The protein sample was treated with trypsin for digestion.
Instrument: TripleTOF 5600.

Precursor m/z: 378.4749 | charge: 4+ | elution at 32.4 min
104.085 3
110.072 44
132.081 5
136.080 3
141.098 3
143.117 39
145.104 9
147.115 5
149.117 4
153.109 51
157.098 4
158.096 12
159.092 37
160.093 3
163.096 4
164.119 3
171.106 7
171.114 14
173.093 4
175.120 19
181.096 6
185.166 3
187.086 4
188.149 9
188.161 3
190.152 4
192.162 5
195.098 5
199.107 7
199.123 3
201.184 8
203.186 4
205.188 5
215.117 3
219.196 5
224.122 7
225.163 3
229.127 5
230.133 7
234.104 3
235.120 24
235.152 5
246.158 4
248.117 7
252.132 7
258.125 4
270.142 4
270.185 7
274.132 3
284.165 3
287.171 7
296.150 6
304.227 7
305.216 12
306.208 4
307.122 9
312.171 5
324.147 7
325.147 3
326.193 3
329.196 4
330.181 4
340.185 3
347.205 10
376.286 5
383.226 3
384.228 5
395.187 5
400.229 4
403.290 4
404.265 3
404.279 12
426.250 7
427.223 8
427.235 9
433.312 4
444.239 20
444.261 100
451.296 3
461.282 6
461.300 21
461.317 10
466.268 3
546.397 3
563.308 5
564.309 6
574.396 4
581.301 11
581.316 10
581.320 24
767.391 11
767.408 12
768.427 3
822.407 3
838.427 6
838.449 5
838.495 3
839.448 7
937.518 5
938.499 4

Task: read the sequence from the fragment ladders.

The 4+ precursor ion, m/z 378.4749, has neutral mass 1509.870 Da.

y series, C-terminal end first, starting from the mass of water plus a proton (19.018):
y1 175.120: +156.102 = R
y2 246.158: +71.038 = A
y3 347.205: +101.047 = T
y4 444.261: +97.056 = P
y5 581.316: +137.055 = H
y6 767.391: +186.075 = W
y7 838.427: +71.036 = A
The gap from the last y ion to the whole peptide (MH+) is 672.45, which corresponds to a gap that this step does not resolve

b series, read from the N-terminus, beginning at a proton (1.007):
b1 404.279: +403.272 = V with the terminal +304.21
b2 461.300: +57.021 = G
b3 574.396: +113.096 = L/I

Given the precursor mass, the b ion at 574.396 and the y ion at 838.427 break bonds that are 99.06 apart: V

(itraq8)-VGIVAWHPTAR, calculated mass 1509.872 Da, is the peptide that was matched. The mass differences alone cannot distinguish L from I.

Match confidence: 0.99
Interpreted peaks: 175.120 [y1], 246.158 [y2], 347.205 [y3], 444.261 [y4], 581.316 [y5], 767.391 [y6], 838.427 [y7], 937.518 [y8], 404.279 [b1], 461.300 [b2], 574.396 [b3], 229.127 [y2-NH3], 329.196 [y3-H2O], 330.181 [y3-NH3], 426.250 [y4-H2O], 427.235 [y4-NH3], 563.308 [y5-H2O], 376.286 [a1], 433.312 [a2], 546.397 [a3], 270.185 [GIV internal], 395.187 [AWH internal], 110.072 [immonium H], 159.092 [immonium W], 305.216 [intact tag], 160.093 [immonium W M+1]